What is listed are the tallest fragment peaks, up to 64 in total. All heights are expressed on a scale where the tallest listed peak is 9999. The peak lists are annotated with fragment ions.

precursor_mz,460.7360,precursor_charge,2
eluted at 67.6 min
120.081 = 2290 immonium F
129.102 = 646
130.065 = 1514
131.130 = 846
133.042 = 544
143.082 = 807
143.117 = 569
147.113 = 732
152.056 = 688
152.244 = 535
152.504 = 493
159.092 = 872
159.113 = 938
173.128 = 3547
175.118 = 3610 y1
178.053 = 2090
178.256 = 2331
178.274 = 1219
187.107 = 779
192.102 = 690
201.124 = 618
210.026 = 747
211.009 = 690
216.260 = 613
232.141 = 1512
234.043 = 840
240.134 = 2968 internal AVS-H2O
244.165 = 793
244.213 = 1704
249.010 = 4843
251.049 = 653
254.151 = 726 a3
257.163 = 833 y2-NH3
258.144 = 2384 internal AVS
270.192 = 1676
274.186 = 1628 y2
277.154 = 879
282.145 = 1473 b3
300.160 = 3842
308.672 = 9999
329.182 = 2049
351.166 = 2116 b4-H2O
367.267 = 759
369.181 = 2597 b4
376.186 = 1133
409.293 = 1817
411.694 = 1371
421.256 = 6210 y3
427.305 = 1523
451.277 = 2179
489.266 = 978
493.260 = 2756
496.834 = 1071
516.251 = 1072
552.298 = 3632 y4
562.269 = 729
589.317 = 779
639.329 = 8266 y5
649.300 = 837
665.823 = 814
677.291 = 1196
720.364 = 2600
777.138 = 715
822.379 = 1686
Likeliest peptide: [Gln->pyro-Glu]-QAVSMFVR (prob. 0.99)
Modifications: cyclisation to pyroglutamate on the N-terminus | Calculated monoisotopic mass: 919.4586 Da | Error: -1.2 ppm | Backbone bonds with an ion: 5 of 7 | From protein: Alpha-aminoadipic semialdehyde dehydrogenase (Aldh7a1, Q9DBF1)

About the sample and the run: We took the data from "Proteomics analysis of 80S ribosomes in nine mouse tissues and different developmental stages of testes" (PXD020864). This one is from Mus musculus. The study profiles the protein composition of 80S monosomes purified from nine adult mouse tissues to look for tissue-specific ribosome heterogeneity. It also profiles testes at 1, 2, 3 and 4 weeks after birth to follow ribosome composition during testis development. Experimental condition: material: liver; time: adult; extract: 80S ribosome (monosome) proteins. Peptides were generated by digestion with trypsin. Run on Orbitrap Fusion Lumos, fragmented with HCD.